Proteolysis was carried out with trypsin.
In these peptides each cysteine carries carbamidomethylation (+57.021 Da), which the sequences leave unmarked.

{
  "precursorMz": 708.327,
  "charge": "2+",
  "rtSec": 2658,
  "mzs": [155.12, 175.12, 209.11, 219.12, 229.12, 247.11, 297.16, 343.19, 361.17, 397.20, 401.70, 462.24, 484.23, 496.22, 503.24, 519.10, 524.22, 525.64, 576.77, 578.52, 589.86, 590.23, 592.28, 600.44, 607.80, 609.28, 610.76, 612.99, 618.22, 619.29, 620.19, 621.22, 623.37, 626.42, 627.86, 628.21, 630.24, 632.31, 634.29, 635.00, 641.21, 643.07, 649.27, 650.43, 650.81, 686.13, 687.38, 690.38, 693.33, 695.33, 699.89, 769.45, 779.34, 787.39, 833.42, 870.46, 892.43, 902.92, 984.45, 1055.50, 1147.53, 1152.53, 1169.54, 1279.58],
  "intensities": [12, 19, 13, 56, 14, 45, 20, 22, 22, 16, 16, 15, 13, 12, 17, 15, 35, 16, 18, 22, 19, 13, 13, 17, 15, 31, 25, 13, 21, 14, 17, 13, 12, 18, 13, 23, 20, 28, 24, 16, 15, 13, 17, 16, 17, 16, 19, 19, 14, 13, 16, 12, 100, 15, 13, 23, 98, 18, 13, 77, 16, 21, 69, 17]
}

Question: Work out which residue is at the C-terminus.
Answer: Arginine, written R.

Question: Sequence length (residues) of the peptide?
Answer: 11 residues.

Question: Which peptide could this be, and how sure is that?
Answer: M[Oxidation]VNYIFECPAR
P(correct): 0.99
Other possibilities: none

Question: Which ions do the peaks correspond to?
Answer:
y1	175.12
a2	219.12
b2	247.11
b3-CH4SO	297.16
a4	496.22
y4	503.24
b4	524.22
b5-H2O	619.29
y6	779.34
y7	892.43
y8	1055.50
y9-NH3	1152.53
y9	1169.54